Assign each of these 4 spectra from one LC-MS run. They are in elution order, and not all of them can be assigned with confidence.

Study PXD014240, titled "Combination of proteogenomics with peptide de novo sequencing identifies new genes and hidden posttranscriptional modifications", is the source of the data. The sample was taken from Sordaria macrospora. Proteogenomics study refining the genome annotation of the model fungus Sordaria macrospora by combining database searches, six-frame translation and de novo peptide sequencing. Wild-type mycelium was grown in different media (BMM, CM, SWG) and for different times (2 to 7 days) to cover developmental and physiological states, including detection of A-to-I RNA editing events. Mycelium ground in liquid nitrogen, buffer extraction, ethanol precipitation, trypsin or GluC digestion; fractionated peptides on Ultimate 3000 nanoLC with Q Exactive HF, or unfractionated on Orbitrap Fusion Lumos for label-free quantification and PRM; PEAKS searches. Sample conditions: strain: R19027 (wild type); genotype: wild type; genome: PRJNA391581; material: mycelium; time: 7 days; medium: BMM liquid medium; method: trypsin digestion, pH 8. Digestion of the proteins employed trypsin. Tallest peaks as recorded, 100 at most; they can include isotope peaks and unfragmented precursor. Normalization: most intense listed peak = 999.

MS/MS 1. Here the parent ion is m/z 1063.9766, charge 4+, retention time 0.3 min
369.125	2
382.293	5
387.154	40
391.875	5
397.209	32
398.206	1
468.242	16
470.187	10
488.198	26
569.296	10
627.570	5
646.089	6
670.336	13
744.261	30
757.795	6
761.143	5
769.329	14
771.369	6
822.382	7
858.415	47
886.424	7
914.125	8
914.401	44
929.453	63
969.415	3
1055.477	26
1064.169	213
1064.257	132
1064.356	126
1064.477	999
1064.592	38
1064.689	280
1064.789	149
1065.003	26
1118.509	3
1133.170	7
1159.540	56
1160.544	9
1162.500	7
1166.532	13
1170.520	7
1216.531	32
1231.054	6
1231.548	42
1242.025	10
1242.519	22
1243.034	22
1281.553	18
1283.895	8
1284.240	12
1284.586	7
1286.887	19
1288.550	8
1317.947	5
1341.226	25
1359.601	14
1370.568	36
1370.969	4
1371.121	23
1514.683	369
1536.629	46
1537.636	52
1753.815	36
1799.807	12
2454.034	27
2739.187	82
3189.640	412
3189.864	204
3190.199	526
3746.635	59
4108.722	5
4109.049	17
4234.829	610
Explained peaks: nothing assigned
Sequences that fit: no peptide assigned

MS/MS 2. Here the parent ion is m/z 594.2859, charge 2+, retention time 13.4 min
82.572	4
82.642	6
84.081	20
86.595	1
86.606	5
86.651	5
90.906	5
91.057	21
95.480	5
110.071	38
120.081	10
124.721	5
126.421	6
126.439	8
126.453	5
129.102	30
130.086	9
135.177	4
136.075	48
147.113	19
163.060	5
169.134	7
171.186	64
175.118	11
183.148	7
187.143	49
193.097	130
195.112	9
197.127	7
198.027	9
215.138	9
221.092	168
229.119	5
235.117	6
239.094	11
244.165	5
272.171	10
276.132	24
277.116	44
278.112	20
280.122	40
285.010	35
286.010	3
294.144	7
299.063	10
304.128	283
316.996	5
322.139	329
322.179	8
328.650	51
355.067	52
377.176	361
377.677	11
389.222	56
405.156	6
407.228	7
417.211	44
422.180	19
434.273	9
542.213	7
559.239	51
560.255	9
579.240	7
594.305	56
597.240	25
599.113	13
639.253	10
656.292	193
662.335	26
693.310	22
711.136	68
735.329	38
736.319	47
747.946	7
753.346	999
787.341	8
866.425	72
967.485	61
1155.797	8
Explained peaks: nothing assigned
Sequences that fit: no confident match

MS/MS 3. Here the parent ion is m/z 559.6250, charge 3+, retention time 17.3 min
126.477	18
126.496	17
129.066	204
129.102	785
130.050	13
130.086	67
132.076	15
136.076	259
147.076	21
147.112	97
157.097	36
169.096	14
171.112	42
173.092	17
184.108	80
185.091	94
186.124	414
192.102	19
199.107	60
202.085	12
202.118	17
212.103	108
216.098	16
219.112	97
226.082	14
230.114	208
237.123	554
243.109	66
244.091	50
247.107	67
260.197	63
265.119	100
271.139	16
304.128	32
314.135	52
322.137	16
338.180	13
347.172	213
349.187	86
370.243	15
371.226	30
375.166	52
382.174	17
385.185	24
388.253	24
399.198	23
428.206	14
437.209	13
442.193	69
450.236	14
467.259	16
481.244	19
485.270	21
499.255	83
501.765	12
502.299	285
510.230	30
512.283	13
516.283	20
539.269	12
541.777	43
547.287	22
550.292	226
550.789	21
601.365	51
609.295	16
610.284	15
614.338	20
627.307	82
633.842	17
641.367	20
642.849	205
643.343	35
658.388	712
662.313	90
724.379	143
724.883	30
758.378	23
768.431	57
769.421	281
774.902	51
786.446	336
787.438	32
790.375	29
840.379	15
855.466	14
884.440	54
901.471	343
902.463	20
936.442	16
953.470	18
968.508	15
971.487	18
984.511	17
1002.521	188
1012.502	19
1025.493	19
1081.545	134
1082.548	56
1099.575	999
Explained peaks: nothing assigned
Sequences that fit: none found

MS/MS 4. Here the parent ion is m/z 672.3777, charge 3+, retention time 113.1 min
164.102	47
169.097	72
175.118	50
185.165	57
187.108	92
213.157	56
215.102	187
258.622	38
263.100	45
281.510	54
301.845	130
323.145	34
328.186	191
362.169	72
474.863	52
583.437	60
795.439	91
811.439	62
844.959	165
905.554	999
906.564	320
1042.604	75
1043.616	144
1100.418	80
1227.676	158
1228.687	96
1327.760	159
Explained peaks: nothing assigned
Sequences that fit: unidentified